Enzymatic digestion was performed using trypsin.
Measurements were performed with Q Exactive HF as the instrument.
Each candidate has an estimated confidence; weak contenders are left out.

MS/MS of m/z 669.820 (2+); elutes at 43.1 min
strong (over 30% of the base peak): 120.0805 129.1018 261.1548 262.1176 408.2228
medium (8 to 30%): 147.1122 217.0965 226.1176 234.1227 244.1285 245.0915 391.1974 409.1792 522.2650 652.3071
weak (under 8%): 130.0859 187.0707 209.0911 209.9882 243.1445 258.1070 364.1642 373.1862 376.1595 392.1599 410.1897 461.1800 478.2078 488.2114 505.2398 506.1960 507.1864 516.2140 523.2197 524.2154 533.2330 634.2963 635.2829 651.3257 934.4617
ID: ADAFSWNDTALK
Probability correct: 90%
PTMs: none; Formula: C60H87N15O20; Explained intensity: 22%; Cleavages seen: 5 of 11; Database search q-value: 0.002; Precursor neutral mass: 1337.625 Da
Interpreted peaks: 147.1122 [y1 +K]; 934.4617 [y8]; 634.2963 [y11 2+ +DAF]; 187.0707 [b2 +AD]; 258.1070 [b3 +A]; 129.1018 [y1-H2O]; 130.0859 [y1-NH3]; 120.0805 [Imm-F]